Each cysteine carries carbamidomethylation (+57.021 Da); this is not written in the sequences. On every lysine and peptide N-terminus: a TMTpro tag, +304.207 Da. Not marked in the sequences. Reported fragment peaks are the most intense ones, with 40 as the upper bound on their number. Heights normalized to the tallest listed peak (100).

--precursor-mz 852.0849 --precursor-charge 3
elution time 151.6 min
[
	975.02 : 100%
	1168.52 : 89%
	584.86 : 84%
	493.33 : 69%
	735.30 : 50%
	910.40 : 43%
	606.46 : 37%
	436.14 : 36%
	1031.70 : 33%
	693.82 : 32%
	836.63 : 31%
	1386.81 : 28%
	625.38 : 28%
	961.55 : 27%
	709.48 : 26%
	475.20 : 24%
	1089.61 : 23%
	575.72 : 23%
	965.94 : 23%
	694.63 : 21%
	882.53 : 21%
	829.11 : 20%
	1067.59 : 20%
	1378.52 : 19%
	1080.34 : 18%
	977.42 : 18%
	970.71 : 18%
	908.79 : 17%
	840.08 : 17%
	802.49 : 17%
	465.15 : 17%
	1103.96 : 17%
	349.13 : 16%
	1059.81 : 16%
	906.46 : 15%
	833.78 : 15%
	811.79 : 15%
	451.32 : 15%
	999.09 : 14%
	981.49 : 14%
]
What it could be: {"CCPCGQTPLSQLLELGSSSR": "very strong"}
Precursor error: +0.7 ppm; Intensity explained: 72%; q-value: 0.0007; Protein match: Transcriptional repressor NF-X1 (NFX1, Q12986); Species: Homo sapiens; Measured neutral mass: 2553.233 Da
Labelled peaks:
y3 +SSR 349.13
y4 +S 436.14
y5 +G 493.33
y6 +L 606.46
y7 +E 735.30
y9 +LL 961.55
y10 +Q 1089.61
y13 +PLS 1386.81
y13^2 693.82
b1 +C 465.15
b2 +C 625.38
b4 +PC 882.53
b6 +GQ 1067.59
b7 +T 1168.52
b7^2 584.86
b9 +PL 1378.52
b13^2 910.40
b14^2 +E 975.02
b15^2 +L 1031.70
b17^2 +GS 1103.96
y5-18 475.20
y18^2 or b14-18^2 965.94

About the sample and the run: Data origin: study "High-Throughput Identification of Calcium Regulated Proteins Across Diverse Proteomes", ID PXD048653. The sample was taken from Homo sapiens. Sample details: strain: HEK293T; material: cell lysate, soluble fraction after heating; treatment: thermal gradient 42-62 °C (PISA); fraction: 2. Enzymatic digestion was performed using trypsin. How were the spectra acquired? On Orbitrap Eclipse, using CID. Fragment m/z values are accurate only to about 0.5.